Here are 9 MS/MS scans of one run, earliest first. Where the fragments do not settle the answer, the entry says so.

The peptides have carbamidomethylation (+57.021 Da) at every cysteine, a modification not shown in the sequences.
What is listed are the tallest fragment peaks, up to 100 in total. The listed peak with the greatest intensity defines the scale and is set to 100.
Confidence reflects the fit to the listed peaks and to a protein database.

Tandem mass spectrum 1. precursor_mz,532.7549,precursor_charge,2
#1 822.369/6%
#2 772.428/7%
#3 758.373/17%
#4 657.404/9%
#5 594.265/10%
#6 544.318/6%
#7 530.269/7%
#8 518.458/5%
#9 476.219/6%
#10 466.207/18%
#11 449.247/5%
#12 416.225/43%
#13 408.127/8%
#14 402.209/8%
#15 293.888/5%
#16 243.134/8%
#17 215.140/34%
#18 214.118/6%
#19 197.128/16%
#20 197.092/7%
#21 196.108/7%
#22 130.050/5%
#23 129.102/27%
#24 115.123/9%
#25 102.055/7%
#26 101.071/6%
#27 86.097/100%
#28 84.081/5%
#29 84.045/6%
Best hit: EIDLQGM(ox)SR
Probability correct: 0.90
Modified residues: oxidation on M7
Backbone bonds with an ion: 3 of 8
Ions assigned: 84.045 -> immonium E-H2O, 86.097 -> immonium L/I, 101.071 -> immonium Q, 102.055 -> a1, 215.140 -> a2, 243.134 -> b2, 402.209 -> y4-CH4SO, 466.207 -> y4, 530.269 -> y5-CH4SO, 594.265 -> y5, 822.369 -> y7

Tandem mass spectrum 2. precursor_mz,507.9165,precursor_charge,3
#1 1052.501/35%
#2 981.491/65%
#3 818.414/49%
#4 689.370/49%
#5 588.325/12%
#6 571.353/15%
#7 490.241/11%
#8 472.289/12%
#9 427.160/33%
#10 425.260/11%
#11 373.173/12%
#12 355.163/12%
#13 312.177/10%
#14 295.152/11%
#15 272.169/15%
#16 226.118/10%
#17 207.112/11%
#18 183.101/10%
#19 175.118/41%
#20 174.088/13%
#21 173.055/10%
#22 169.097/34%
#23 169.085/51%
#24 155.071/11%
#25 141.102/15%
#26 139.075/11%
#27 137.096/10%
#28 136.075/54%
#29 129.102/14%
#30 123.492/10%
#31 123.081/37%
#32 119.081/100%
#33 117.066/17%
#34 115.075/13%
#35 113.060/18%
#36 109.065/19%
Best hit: DGVTPAYETYLHR
Probability correct: 0.99
Modified residues: none
Backbone bonds with an ion: 10 of 12
Ions assigned: 136.075 -> immonium Y, 141.102 -> PA-CO internal, 169.097 -> PA internal, 173.055 -> b2, 175.118 -> y1, 295.152 -> y2-NH3, 312.177 -> y2, 355.163 -> b4-H2O, 373.173 -> b4, 425.260 -> y3, 588.325 -> y4, 689.370 -> y5, 818.414 -> y6, 981.491 -> y7, 1052.501 -> y8

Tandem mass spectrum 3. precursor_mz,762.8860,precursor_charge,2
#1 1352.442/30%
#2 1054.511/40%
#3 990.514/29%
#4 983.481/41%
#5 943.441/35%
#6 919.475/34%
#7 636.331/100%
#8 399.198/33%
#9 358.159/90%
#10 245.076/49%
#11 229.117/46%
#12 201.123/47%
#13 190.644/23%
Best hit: EDLLASM(ox)LPTYQK
Probability correct: 0.90
Modified residues: oxidation on M7
Backbone bonds with an ion: 5 of 12
Ions assigned: 201.123 -> DL-CO internal, 229.117 -> DL internal, 245.076 -> b2, 358.159 -> b3, 636.331 -> y5, 983.481 -> y8, 990.514 -> y9-CH4SO, 1054.511 -> y9

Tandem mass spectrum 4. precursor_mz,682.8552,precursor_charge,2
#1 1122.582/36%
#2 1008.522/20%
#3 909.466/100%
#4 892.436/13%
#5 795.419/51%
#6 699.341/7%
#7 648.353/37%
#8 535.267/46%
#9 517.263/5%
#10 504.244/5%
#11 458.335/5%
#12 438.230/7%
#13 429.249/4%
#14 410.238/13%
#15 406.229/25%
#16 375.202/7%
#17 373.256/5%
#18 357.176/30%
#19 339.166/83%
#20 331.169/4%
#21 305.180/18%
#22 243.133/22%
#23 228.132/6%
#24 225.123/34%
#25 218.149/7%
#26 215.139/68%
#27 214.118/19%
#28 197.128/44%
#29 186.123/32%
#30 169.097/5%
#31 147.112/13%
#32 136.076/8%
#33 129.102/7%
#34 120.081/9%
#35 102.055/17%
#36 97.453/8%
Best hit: ELNVNFIETSAK
Probability correct: 0.99
Modified residues: none
Backbone bonds with an ion: 10 of 11
Ions assigned: 102.055 -> a1, 120.081 -> immonium F, 129.102 -> y1-H2O, 147.112 -> y1, 186.123 -> NV-CO internal, 214.118 -> NV internal, 215.139 -> a2, 218.149 -> y2, 225.123 -> b2-H2O, 228.132 -> LN internal, 243.133 -> b2, 305.180 -> y3, 339.166 -> b3-H2O, 357.176 -> b3, 375.202 -> NFI internal, 406.229 -> y4, 438.230 -> b4-H2O, 504.244 -> NFIE internal, 517.263 -> y5-H2O, 535.267 -> y5, 648.353 -> y6, 699.341 -> b6-H2O, 795.419 -> y7, 892.436 -> y8-NH3, 909.466 -> y8, 1008.522 -> y9, 1122.582 -> y10

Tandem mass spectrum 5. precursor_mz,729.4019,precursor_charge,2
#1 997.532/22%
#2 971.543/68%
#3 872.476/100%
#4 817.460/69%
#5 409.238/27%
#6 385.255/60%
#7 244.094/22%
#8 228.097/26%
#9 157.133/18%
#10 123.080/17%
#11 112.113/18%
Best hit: SSALQVSSALEPLR
Probability correct: 0.60
Ions assigned: 228.097 -> b3-H2O, 385.255 -> y3, 872.476 -> y8, 971.543 -> y9

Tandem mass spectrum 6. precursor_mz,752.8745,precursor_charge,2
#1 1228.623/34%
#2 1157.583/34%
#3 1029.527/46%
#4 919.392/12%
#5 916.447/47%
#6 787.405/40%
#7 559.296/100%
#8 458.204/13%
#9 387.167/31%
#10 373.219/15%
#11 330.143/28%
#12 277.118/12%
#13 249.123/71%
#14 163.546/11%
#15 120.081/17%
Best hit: EFAGALELDWPTR
Probability correct: 0.99
Modified residues: none
Backbone bonds with an ion: 7 of 12
Ions assigned: 120.081 -> immonium F, 249.123 -> a2, 277.118 -> b2, 330.143 -> b3-H2O, 373.219 -> y3, 387.167 -> b4-H2O, 458.204 -> b5-H2O, 559.296 -> y4, 787.405 -> y6, 916.447 -> y7, 1029.527 -> y8, 1157.583 -> y10, 1228.623 -> y11

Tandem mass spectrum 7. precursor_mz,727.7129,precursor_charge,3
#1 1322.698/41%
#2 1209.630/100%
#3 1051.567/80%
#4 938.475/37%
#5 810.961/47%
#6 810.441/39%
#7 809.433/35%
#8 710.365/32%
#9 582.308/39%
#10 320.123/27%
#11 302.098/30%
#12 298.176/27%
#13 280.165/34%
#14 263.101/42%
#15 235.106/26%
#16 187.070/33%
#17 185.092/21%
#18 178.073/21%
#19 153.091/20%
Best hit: FDGELPSILSALEVQGHNVR
Probability correct: 0.99
Modified residues: none
Backbone bonds with an ion: 10 of 19
Ions assigned: 185.092 -> PS internal, 187.070 -> GE internal, 235.106 -> a2, 263.101 -> b2, 280.165 -> LPS-H2O internal, 298.176 -> LPS internal, 302.098 -> DGE internal, 320.123 -> b3, 582.308 -> y5, 710.365 -> y6, 809.433 -> y7, 810.441 -> y15^2, 938.475 -> y8, 1051.567 -> y9, 1209.630 -> y11, 1322.698 -> y12

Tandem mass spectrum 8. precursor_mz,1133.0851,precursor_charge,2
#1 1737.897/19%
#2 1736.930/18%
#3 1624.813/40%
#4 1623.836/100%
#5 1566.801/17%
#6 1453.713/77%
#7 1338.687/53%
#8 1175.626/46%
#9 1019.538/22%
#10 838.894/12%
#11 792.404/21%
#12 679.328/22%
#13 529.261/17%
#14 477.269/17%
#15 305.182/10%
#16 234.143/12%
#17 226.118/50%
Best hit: ATAVDALGLDYGVQVLSDATASK
Probability correct: 0.99
Modified residues: none
Backbone bonds with an ion: 12 of 22
Ions assigned: 226.118 -> b3-H2O, 234.143 -> y2, 305.182 -> y3, 477.269 -> y5, 529.261 -> b6, 679.328 -> y7, 792.404 -> y8, 1019.538 -> y10, 1175.626 -> y12, 1338.687 -> y13, 1453.713 -> y14, 1566.801 -> y15, 1623.836 -> y16, 1736.930 -> y17

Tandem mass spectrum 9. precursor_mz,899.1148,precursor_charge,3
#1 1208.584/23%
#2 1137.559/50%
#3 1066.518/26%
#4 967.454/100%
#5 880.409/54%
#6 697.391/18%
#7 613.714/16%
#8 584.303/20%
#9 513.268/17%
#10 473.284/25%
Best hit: ADALAAALAAQYGSAAAAAVSYEDLAGGR
Probability correct: 0.90
Modified residues: none
Backbone bonds with an ion: 9 of 28
Ions assigned: 473.284 -> y5, 513.268 -> b6, 584.303 -> b7, 697.391 -> b8, 880.409 -> y8, 967.454 -> y9, 1066.518 -> y10, 1137.559 -> y11, 1208.584 -> y12

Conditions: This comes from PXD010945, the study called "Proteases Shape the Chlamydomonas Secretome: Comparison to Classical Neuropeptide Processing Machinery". The sample is from Chlamydomonas reinhardtii. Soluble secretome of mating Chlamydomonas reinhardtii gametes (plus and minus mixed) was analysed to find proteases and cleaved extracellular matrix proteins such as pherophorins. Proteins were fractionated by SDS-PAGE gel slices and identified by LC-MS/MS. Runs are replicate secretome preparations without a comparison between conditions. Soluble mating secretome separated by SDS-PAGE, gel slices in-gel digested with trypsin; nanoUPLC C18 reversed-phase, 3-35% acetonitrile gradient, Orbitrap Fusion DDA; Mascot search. Digest: trypsin. Run on Orbitrap Fusion.